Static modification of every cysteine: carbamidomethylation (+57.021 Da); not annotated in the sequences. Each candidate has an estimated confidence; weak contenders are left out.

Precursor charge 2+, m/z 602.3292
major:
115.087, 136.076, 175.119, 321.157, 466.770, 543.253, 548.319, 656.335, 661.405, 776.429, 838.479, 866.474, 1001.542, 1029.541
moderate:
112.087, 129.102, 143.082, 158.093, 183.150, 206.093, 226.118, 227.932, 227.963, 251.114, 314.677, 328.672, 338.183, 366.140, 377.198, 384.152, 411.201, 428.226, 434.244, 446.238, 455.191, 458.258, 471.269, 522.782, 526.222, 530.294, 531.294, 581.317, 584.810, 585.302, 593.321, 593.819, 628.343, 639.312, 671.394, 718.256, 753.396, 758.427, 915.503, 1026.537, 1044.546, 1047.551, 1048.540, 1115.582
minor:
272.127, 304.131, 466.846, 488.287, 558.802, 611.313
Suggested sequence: AAERDLPLYR
P(correct): 99%
Alternative assignments: n/a
PTMs: none; Theoretical neutral mass: 1202.6408 Da; Matched intensity: 84%; Backbone bonds with an ion: 8 of 9; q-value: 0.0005; Protein: Gamma-enolase (Eno2, P17183); Residues: 123-132; Taxon: Mus musculus; Neutral mass: 1202.644 Da; Specificity: one end was not made by the enzyme
Ion assignments:
175.119  y1
338.183  y2
548.319  y4
661.405  y5
776.429  y6
466.770  y7(2+)
531.294  y8(2+)
143.082  b2
272.127  b3
428.226  b4
543.253  b5
656.335  b6
328.672  b6(2+)
753.396  b7
377.198  b7(2+)
866.474  b8
1029.541  b9
158.093  y1-17
321.157  y2-17
434.244  y3-17
758.427  y6-18
915.503  y7-17
458.258  y7-17(2+)
1044.546  y8-17
522.782  y8-17(2+)
1115.582  y9-17
411.201  b4-17
526.222  b5-17
639.312  b6-17
115.087  a2
628.343  a6
838.479  a8
1001.542  a9
593.321  prec-18(2+)
593.819  prec-17(2+)
112.087  R-17 immonium
136.076  Y immonium

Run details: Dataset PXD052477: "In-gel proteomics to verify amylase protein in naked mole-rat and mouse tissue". The study covers Mus musculus and Heterocephalus glaber. Sample details: extract: in-gel tryptic digest. Cleavage enzyme: trypsin. Recorded with HCD fragmentation (instrument: Orbitrap Exploris 480).